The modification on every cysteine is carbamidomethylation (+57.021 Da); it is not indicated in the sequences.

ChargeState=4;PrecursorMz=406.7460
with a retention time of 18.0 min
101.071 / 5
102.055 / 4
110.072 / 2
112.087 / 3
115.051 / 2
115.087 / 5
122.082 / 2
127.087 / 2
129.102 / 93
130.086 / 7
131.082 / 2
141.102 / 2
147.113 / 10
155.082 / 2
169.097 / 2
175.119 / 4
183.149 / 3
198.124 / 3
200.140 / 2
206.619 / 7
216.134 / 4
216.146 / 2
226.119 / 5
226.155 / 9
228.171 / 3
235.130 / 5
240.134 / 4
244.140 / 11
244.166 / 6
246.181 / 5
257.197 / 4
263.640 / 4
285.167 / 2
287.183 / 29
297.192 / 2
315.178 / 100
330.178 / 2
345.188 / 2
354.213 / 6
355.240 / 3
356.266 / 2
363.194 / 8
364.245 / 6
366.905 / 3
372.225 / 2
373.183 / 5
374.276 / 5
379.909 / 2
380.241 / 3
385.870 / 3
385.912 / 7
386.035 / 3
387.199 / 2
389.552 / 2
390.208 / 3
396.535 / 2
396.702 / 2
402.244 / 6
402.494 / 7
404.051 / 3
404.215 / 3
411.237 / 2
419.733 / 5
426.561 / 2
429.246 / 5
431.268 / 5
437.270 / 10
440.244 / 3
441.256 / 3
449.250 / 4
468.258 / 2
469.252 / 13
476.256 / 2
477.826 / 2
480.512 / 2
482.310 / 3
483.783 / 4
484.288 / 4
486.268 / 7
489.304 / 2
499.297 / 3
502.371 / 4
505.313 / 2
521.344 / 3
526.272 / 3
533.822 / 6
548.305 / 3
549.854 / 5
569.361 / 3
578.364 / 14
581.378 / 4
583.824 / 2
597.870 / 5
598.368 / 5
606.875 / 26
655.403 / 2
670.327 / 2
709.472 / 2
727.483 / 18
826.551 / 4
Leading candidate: RSAPGGGSKVPQKKVK
Conf.: 99%
Formula: C70H126N24O20
Monoisotopic mass: 1622.9580 Da
Bonds covered: 13 of 15
Source protein: Nucleophosmin (NPM1, P06748)
Observed mass: 1622.955 Da
Order not shown by the fragments: R1-S2, P11-Q12
What each peak is: 101.071 Q immonium | 112.087 R-NH3 immonium | 115.051 GG internal | 127.087 PG-CO internal | 129.102 y1-H2O | 130.086 y1-NH3 | 141.102 AP-CO internal | 147.113 y1 | 155.082 PG internal | 169.097 AP internal | 198.124 PQ-CO internal | 206.619 b4^2+ | 216.134 SK internal | 216.146 a2 | 226.119 PQ internal | 228.171 y2-H2O | 235.130 b5^2+ | 244.140 b2 | 246.181 y2 | 257.197 KK internal | 263.640 b6^2+ | 287.183 a3 | 315.178 b3 | 330.178 GGSK internal | 354.213 PQK internal | 356.266 y3-H2O | 364.245 y6^2+ | 366.905 y10^3+ | 372.225 GSKV internal | 374.276 y3 | 385.912 y11^3+ | 402.244 precursor-H2O^4+ | 402.494 precursor-NH3^4+ | 437.270 y13^3+ | 440.244 b10-H2O^2+ | 441.256 a5 | 449.250 b10^2+ | 469.252 b5 | 477.826 y8^2+ | 482.310 PQKK internal | 502.371 y4 | 521.344 y9^2+ | 526.272 b6 | 549.854 y10^2+ | 569.361 y11-H2O^2+ | 578.364 y11^2+ | 581.378 PQKKV internal | 597.870 y12-H2O^2+ | 598.368 y12-H2O^2+ isotope | 606.875 y12^2+ | 655.403 y13^2+ | 670.327 b8 | 727.483 y6 | 826.551 y7

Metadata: Source organism: Homo sapiens. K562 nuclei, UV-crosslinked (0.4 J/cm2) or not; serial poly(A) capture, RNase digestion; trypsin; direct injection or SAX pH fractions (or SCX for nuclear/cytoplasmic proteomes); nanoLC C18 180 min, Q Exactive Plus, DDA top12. Recorded for this sample: strain: K562; material: nuclear fraction; extract: total protein; method: nanoLC-MS/MS Q Exactive Plus, data-dependent; fraction: unfractionated. The enzyme used for digestion was trypsin. Fragmentation used: HCD.